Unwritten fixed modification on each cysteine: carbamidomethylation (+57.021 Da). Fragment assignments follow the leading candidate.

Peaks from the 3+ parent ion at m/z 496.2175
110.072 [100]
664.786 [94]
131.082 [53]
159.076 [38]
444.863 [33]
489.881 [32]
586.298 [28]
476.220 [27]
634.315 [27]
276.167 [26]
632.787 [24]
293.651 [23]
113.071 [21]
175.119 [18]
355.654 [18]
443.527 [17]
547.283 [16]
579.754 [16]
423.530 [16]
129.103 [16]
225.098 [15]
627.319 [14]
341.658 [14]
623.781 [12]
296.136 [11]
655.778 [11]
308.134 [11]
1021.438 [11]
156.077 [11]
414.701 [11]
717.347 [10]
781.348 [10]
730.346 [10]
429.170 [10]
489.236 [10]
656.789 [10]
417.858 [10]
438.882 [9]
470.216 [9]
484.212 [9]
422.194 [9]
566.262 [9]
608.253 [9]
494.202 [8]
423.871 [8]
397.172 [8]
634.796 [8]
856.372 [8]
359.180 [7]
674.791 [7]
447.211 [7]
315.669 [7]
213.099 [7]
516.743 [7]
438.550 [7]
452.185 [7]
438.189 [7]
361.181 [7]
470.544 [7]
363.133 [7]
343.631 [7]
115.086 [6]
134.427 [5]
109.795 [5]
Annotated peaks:
110.07 → imm H
131.08 → a2+
159.08 → b2+
175.12 → y1+
225.10 → int. HS
293.65 → y5++
308.13 → int. P[Oxidation]GH
361.18 → y3+
443.53 → y13+++
489.24 → y4+
579.75 → y11++
586.30 → y5+
608.25 → y12++
632.79 → y13-CH4SO++
655.78 → y13-H2O++
664.79 → y13++
730.35 → y7+
1021.44 → y10+
Call: GTP[Oxidation]GHSGM[Oxidation]SGPQGER - 90%
Elemental formula: C57H91N21O24S | Theoretical neutral mass: 1485.6267 Da | Precursor error: +2.7 ppm | Bonds covered: 9 of 14 | Organism: Pristionchus pacificus | Precursor neutral mass: 1485.631 Da | Residues whose order the peaks leave open: G1-T2, S6-M8, S9-G10, G13-E14

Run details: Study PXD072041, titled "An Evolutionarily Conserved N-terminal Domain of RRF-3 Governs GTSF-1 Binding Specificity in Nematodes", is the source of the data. The study covers Caenorhabditis briggsae and Pristionchus pacificus. Recorded for this sample: material: whole animals (gravid adults); genotype: wild type; treatment: IgG control (rabbit IgG); time: adult; extract: immunoprecipitation. The digestion used trypsin. Recorded with HCD fragmentation (instrument: Q Exactive Plus).